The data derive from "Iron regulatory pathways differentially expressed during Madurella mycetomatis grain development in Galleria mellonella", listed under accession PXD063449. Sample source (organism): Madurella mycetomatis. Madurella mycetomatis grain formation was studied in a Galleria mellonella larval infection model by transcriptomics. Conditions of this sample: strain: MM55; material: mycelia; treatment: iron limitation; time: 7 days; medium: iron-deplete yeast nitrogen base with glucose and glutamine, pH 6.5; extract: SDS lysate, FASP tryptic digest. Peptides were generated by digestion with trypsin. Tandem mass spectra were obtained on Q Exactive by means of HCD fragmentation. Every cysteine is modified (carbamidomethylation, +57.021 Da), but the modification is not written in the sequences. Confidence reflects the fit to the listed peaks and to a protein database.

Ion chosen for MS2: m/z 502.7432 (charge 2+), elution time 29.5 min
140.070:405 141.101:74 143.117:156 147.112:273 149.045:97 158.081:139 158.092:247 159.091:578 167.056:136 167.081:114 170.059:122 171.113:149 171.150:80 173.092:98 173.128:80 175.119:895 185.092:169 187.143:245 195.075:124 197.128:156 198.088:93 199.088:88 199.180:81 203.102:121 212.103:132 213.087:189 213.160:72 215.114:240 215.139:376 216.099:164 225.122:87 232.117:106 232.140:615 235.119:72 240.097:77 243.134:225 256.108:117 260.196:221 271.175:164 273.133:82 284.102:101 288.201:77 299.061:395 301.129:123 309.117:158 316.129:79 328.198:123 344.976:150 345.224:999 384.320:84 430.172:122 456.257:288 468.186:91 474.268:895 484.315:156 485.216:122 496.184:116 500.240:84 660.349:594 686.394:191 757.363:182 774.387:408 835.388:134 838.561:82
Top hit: ETNWEIGR
Reliability: high
PTMs: none
Chemical formula: C43H65N13O15
Precursor neutral mass: 1003.472 Da
Assignments:
* 175.119 = y1
* 232.140 = y2
* 345.224 = y3
* 474.268 = y4
* 660.349 = y5
* 774.387 = y6
* 158.092 = y1-NH3
* 215.114 = y2-NH3
* 328.198 = y3-NH3
* 456.257 = y4-H2O
* 757.363 = y6-NH3
* 213.087 = b2-H2O
* 203.102 = a2
* 143.117 = int. IG-CO
* 171.113 = int. IG
* 198.088 = int. TN-H2O
* 215.139 = int. EI-CO
* 216.099 = int. TN
* 225.122 = int. EI-H2O
* 243.134 = int. EI
* 273.133 = int. NW-CO
* 301.129 = int. NW
* 316.129 = int. WE
* 430.172 = int. NWE
* 159.091 = immonium W